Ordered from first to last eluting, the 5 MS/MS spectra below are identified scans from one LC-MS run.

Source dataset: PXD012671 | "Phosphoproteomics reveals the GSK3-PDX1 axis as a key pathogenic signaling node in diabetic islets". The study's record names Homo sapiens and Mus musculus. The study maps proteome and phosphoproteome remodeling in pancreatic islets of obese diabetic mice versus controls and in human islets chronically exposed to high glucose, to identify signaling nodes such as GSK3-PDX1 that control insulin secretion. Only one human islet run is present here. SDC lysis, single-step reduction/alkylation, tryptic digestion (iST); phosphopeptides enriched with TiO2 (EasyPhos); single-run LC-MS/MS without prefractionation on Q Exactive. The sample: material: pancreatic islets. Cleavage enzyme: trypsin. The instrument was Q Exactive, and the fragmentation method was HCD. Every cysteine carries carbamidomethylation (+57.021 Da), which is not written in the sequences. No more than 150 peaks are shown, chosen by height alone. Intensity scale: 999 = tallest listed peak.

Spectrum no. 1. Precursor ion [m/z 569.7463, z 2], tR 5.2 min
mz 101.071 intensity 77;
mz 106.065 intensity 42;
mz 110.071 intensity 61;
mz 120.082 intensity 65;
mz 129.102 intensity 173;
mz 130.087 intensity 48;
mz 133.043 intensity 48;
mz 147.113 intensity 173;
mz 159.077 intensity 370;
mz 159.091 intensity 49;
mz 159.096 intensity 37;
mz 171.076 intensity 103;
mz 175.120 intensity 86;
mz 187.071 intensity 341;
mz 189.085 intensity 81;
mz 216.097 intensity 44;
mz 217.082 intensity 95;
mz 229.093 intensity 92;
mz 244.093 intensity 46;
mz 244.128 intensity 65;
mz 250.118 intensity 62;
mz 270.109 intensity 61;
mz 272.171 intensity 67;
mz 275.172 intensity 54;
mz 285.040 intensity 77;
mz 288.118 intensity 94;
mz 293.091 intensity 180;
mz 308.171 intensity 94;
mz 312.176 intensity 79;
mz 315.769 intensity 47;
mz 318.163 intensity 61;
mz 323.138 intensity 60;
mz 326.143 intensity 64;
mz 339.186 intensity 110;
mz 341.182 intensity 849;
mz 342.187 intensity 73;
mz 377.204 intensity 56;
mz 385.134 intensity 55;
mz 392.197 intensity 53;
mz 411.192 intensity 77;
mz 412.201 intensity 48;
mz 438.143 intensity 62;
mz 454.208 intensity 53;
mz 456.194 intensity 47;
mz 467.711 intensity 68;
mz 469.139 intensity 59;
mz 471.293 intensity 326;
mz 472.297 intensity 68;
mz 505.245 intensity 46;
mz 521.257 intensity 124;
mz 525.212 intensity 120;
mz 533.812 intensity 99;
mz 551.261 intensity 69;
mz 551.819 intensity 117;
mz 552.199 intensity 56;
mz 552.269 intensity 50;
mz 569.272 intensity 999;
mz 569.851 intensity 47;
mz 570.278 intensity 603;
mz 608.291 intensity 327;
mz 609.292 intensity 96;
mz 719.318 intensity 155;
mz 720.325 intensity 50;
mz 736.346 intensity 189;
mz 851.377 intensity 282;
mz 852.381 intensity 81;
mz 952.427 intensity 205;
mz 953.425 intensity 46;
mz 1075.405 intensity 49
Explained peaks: y1+ +K = 147.11, y3+ +TE = 377.20, y5+ +GS = 521.26, y6+ +S = 608.29, y7+ +Q = 736.35, y8+ +D = 851.38, y9+ +T = 952.43, b2+ +DA = 187.07, b3+ +T = 288.12, y1-H2O+ = 129.10, y1-NH3+ = 130.09, y7-NH3+ = 719.32, y9-H2O++ = 467.71, b3-H2O+ = 270.11, b4-H2O+ = 385.13, a2+ = 159.08, imm Q = 101.07, y6+ 13C = 609.29, y7-NH3+ 13C = 720.33, y8+ 13C = 852.38, y9+ 13C = 953.43
Best candidate: DATDQSGSTEK
Conf.: 99%
Molecular formula: C43H71N13O23 | Intensity explained: 34% | Cleavages seen: 7 of 10 | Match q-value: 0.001 | Order not fixed by the main ion series: D1-A2, G7-S8, T9-E10

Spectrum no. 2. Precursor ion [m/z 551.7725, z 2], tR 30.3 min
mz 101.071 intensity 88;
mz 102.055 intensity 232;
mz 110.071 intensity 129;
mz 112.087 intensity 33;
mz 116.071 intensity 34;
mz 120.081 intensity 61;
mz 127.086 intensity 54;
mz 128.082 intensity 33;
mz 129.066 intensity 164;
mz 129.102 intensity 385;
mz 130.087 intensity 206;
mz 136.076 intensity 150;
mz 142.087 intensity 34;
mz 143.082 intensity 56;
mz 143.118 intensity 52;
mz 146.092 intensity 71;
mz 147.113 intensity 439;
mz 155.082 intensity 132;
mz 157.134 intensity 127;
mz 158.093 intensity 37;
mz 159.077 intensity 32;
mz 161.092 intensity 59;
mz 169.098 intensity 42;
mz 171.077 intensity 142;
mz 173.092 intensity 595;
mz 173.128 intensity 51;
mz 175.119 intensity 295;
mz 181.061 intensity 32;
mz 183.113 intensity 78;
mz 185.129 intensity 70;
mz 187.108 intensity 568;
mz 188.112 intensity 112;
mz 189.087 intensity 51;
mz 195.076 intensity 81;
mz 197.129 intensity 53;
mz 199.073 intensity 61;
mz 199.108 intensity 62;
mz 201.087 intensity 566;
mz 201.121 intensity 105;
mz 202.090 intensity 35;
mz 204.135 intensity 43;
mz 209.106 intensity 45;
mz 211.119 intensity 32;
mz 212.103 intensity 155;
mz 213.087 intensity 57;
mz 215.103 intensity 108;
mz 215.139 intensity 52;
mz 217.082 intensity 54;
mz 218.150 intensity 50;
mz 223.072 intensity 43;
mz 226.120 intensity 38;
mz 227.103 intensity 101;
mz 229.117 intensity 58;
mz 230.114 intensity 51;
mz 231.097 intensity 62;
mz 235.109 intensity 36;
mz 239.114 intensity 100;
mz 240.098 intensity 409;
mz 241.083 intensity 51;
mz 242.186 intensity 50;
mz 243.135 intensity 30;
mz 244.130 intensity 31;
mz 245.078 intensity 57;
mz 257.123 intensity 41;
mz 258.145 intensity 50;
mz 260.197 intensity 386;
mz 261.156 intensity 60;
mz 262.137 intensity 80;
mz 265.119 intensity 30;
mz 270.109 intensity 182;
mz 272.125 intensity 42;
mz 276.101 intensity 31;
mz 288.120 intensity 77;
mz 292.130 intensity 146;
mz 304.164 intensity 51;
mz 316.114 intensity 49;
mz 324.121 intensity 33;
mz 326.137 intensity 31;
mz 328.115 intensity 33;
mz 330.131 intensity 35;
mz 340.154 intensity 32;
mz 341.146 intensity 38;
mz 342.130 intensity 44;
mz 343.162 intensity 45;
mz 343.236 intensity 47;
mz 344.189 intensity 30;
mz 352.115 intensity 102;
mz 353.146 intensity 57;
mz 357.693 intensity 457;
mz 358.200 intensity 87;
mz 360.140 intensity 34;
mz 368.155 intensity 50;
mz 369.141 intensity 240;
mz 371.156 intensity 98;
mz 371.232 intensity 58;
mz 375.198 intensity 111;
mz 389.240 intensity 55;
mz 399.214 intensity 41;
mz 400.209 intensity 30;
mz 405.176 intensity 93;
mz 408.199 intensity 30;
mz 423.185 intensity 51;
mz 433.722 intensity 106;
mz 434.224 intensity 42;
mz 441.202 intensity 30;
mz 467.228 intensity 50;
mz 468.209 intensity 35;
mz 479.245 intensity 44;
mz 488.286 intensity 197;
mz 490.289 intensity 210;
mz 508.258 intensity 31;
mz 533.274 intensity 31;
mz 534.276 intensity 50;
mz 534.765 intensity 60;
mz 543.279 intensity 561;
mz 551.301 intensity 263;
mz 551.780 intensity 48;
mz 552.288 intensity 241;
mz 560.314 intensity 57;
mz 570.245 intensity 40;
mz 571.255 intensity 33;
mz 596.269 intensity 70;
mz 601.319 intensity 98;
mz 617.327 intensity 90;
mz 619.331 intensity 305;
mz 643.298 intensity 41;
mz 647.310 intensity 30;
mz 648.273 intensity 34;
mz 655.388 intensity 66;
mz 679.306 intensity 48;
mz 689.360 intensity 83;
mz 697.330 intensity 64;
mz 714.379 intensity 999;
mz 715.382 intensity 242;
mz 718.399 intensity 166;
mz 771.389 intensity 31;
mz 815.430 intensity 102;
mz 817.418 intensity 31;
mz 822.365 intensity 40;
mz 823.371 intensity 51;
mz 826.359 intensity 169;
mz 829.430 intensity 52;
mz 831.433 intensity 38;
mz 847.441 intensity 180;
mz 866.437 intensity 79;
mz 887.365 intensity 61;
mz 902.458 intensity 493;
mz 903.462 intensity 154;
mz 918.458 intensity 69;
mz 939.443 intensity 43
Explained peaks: y1+ +R = 175.12, y2+ +E = 304.16, y3+ +A = 375.20, y4+ +I = 488.29, y5+ +E = 617.33, y6+ +P = 714.38, y6++ = 357.69, y7+ +T = 815.43, y8+ +S = 902.46, b2+ +AE = 201.09, b3+ +S = 288.12, y1-NH3+ = 158.09, y7-H2O++ = 399.21, b3-H2O+ = 270.11, b4-H2O+ = 371.16, b5-H2O+ = 468.21, a2+ = 173.09, imm E = 102.06, imm R-NH3 = 112.09, b2+ 13C = 202.09, y6+ 13C = 715.38, y8+ 13C = 903.46
Best candidate: AESTPEIAER
Conf.: 99%
Molecular formula: C45H75N13O19 | Intensity explained: 31% | Cleavages seen: 8 of 9 | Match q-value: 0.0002 | Order not fixed by the main ion series: A1-E2
Probably mixed in: AITQETINGR, charge 2, m/z 551.80; its peaks: b2+ = 185.13, b5+ = 543.28, y5+ = 560.31, y6+ = 689.36, y7+ = 817.42

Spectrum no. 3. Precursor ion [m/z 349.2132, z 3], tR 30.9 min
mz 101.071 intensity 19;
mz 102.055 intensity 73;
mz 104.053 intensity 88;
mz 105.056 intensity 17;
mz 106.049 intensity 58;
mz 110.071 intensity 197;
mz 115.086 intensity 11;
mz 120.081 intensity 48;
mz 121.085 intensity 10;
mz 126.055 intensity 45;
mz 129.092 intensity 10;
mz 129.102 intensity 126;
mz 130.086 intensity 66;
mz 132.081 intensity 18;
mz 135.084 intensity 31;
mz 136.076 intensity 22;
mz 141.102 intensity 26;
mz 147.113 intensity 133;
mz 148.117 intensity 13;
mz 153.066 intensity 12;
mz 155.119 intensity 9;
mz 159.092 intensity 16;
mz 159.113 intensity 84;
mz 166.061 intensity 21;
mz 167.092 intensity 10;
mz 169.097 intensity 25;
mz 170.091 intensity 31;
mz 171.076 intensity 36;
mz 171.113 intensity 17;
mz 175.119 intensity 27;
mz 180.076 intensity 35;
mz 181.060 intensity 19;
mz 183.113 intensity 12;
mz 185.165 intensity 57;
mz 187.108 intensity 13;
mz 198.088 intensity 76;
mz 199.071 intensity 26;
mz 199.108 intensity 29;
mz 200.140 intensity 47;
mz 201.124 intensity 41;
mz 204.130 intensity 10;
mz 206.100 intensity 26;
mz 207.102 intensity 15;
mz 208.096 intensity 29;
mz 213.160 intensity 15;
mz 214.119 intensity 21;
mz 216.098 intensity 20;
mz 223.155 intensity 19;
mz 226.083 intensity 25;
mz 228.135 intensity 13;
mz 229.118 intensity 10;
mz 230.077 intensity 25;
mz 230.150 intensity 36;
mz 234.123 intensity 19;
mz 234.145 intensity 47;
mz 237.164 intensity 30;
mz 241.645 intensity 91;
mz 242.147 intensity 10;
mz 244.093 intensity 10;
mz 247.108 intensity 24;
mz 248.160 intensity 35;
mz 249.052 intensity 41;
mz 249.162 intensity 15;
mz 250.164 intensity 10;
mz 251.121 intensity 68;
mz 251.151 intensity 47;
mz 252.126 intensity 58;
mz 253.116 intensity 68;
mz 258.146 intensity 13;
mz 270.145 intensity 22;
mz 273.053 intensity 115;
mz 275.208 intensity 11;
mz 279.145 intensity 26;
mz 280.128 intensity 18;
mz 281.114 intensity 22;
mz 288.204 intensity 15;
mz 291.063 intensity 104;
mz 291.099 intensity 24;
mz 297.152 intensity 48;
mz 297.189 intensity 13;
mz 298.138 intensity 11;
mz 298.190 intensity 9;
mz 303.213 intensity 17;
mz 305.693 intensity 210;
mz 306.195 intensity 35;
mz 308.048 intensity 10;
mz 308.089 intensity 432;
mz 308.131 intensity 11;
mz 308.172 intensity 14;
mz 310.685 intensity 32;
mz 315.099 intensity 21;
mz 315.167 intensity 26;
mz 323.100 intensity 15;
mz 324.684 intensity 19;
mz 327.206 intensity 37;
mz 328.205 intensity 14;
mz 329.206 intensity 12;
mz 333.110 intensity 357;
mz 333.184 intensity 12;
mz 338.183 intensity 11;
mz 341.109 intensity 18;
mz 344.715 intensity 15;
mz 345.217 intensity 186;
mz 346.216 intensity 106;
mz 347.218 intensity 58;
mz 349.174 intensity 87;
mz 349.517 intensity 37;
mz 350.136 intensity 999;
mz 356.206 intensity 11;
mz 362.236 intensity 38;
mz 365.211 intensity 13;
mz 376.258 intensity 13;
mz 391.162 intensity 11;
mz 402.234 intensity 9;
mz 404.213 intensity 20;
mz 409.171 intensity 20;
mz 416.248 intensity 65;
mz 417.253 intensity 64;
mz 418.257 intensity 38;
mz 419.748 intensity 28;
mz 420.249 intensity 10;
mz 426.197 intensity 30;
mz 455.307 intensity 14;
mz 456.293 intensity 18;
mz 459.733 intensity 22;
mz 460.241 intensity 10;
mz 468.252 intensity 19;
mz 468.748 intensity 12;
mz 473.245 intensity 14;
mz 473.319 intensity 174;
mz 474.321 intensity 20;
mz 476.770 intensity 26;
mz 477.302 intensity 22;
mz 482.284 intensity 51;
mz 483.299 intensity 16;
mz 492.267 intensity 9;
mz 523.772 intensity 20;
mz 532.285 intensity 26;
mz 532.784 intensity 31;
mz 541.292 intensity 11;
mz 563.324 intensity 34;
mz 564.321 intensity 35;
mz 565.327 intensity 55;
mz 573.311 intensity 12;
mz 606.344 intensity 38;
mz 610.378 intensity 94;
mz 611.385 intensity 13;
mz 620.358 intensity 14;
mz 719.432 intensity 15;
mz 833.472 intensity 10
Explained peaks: y1+ +K = 147.11, y2+ +K = 275.21, y3+ +T = 376.26, y4+ +T = 477.30, y5+ +E = 606.34, y6+ +L = 719.43, y7+ +N = 833.47, b2+ +LV = 213.16, b3+ +N = 327.21, y1-H2O+ = 129.10, y1-NH3+ = 130.09, y4-H2O++ = 230.15, a2+ = 185.17, imm E = 102.06, y1+ 13C = 148.12
Best candidate: LVNLETTKK
Conf.: 90%
Molecular formula: C46H84N12O15 | Intensity explained: 10% | Cleavages seen: 7 of 8 | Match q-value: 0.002 | Order not fixed by the main ion series: L1-V2

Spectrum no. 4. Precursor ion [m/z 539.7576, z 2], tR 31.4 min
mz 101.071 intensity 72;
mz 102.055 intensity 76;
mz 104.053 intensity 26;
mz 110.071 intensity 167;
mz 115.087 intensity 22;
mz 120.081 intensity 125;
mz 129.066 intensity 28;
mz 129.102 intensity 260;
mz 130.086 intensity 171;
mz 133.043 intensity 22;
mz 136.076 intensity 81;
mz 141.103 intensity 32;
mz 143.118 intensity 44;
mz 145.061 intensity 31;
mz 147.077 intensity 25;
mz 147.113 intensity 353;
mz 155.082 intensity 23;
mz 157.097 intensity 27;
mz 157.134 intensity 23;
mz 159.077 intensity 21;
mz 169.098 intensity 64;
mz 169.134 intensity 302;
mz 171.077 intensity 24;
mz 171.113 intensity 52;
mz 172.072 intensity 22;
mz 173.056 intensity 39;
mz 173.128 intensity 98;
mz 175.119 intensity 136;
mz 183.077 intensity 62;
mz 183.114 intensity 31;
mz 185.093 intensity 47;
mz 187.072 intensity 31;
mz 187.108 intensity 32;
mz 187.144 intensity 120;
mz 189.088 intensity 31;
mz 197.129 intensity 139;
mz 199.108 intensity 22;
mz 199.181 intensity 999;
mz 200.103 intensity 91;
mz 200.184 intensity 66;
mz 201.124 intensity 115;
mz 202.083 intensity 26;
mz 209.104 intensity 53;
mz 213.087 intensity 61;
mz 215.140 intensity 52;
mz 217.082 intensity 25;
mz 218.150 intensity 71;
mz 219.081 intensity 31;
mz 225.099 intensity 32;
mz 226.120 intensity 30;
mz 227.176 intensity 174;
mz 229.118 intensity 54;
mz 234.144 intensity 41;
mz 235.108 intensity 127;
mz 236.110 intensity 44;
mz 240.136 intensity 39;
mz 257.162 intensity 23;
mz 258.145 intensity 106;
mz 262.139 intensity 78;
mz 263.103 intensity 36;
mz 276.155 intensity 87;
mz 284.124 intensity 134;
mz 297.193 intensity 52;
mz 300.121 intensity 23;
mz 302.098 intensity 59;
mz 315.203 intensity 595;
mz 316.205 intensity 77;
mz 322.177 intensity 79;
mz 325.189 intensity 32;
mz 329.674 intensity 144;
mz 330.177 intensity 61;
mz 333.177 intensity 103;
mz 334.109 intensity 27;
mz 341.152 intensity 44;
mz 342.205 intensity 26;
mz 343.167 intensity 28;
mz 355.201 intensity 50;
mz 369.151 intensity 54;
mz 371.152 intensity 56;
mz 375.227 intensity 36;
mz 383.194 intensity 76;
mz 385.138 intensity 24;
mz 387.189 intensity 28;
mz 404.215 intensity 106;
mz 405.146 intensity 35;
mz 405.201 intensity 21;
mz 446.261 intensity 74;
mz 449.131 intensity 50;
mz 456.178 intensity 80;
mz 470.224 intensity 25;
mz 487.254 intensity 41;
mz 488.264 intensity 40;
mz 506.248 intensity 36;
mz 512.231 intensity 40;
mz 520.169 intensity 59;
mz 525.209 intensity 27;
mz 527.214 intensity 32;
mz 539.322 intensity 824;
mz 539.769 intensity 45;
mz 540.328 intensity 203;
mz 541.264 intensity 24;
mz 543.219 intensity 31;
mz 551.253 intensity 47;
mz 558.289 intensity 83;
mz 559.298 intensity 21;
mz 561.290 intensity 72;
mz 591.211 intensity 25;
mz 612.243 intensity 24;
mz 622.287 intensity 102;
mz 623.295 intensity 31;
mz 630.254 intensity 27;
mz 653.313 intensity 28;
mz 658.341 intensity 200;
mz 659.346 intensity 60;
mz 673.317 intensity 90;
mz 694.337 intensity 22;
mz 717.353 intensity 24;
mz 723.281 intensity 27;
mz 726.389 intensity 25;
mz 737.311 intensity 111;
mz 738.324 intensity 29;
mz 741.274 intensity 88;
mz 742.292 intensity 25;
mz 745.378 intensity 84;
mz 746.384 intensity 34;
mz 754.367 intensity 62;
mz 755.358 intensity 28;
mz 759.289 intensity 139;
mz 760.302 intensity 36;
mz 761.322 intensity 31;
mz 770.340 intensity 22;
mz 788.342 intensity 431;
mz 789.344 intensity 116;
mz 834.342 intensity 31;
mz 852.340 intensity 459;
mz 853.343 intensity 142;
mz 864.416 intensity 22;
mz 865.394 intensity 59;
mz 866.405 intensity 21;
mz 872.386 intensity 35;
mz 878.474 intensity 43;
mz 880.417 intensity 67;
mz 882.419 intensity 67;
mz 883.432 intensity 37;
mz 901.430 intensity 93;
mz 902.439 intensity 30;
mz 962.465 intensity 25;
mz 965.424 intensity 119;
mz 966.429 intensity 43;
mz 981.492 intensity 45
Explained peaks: y1+ +K = 147.11, y2+ +D = 262.14, y3+ +A = 333.18, y4+ +A = 404.22, y5+ +M[Oxidation] = 551.25, y6+ +A = 622.29, y7+ +D = 737.31, y8+ +D = 852.34, y9+ +L = 965.42, b2+ +LL = 227.18, b3+ +D = 342.21, y1-H2O+ = 129.10, y1-NH3+ = 130.09, y4-NH3+ = 387.19, y5-CH4SO+ = 487.25, y6-CH4SO+ = 558.29, y7-CH4SO+ = 673.32, y8-CH4SO+ = 788.34, y9-CH4SO+ = 901.43, a2+ = 199.18, internal-DDA = 302.10, internal-DAM[Oxidation] = 334.11, internal-DAM[Oxidation]A = 405.15, internal-DDAM[Oxidation] = 449.13, imm M = 104.05, a2+ 13C = 200.18, y6-CH4SO+ 13C = 559.30, y6+ 13C = 623.30, y8-CH4SO+ 13C = 789.34, y8+ 13C = 853.34, y9-CH4SO+ 13C = 902.44, y9+ 13C = 966.43
Best candidate: LLDDAM[Oxidation]AADK
Conf.: 99%
Molecular formula: C44H75N11O18S | Intensity explained: 36% | Cleavages seen: 9 of 9 | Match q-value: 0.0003 | Order not fixed by the main ion series: none
Probably mixed in: SSGHSSSELSPDAVEK, charge 3, m/z 539.58; its peaks: y2+ = 276.16, b4+ = 369.15, y4+ = 446.26, b6+ = 543.22, y5+ = 561.29, y6+ = 658.34, b8+ = 759.29

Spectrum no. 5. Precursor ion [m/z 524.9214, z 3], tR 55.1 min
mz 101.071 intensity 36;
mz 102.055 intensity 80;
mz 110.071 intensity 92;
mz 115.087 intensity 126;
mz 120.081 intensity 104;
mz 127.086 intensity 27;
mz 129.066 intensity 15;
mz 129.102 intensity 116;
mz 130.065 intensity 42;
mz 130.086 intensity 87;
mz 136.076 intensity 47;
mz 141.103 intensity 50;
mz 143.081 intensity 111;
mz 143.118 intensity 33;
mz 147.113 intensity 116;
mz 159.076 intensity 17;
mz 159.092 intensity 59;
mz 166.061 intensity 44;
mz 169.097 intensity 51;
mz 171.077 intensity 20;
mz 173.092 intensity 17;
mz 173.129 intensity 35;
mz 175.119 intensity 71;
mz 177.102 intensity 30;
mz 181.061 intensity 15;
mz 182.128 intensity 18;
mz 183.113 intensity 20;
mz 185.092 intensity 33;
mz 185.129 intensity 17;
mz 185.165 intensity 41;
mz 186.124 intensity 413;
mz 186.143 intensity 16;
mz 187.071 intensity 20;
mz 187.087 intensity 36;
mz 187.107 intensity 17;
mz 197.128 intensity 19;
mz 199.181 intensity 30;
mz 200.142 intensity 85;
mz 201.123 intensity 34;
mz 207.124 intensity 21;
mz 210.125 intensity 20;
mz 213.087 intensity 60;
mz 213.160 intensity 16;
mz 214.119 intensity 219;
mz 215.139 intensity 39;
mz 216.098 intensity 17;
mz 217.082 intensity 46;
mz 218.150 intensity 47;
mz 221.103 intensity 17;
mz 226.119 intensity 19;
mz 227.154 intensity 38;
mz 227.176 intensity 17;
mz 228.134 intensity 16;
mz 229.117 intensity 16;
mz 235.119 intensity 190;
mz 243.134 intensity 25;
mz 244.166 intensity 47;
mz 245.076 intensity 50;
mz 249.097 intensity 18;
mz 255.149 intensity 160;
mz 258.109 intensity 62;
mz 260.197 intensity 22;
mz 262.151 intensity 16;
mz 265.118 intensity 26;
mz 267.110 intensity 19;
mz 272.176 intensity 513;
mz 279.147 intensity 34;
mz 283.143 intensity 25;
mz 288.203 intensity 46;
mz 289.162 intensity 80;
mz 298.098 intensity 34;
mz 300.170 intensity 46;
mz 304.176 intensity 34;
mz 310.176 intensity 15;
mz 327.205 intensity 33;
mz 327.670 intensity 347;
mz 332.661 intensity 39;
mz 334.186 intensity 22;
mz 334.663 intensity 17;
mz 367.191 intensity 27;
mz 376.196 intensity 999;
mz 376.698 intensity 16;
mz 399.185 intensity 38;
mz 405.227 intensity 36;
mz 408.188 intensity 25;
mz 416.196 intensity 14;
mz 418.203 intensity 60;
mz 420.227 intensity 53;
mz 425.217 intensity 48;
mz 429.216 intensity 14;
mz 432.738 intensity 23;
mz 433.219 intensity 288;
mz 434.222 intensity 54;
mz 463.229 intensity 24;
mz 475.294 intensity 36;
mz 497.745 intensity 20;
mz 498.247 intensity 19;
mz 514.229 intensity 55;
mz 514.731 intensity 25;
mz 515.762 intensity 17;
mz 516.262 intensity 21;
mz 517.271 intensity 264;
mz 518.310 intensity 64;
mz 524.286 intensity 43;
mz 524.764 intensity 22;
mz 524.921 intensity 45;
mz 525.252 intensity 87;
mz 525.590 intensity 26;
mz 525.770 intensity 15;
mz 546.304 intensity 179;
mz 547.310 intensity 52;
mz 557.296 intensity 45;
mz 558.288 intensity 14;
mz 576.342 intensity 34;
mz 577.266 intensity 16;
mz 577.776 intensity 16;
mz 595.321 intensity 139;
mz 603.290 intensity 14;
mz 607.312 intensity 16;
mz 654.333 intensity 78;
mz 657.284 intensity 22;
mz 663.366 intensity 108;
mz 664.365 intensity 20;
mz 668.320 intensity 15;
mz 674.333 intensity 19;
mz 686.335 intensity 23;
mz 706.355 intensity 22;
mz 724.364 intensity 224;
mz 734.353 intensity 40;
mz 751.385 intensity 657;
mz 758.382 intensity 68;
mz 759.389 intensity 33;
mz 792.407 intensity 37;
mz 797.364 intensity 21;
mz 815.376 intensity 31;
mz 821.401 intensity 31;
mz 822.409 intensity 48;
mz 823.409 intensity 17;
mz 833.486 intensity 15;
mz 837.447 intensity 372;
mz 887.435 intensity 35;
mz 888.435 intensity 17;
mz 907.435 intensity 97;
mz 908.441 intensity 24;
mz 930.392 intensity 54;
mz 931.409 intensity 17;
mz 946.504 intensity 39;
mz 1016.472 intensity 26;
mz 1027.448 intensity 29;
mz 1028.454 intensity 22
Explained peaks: y1+ +K = 147.11, y2+ +L = 260.20, y3+ +C = 420.23, y4+ +H = 557.30, y4++ = 279.15, y5+ +E = 686.34, y6+ +E = 815.38, y6++ = 408.19, y7+ +D = 930.39, y8+ +P = 1027.45, y8++ = 514.23, b2+ +RF = 304.18, b3+ +E = 433.22, b4+ +I = 546.30, b6+ +PD = 758.38, b7+ +E = 887.44, b8+ +E = 1016.47, b9++ +H = 577.27, b10++ +C = 657.28, y1-H2O+ = 129.10, y1-NH3+ = 130.09, y5-H2O+ = 668.32, y5-H2O++ = 334.66, y6-H2O+ = 797.36, y6-H2O++ = 399.19, b3-NH3+ = 416.20, a3+ = 405.23, a4+ = 518.31, prec+++ = 524.92, imm E = 102.06, imm H = 110.07, imm F = 120.08, b3+ 13C = 434.22, y8++ 13C = 514.73, b4+ 13C = 547.31, b6+ 13C = 759.39, b7+ 13C = 888.44, y8+ 13C = 1028.45
Best candidate: RFEIPDEEHCLK
Conf.: 99%
Molecular formula: C68H105N19O22S | Intensity explained: 21% | Cleavages seen: 10 of 11 | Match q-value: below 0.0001 | Order not fixed by the main ion series: R1-F2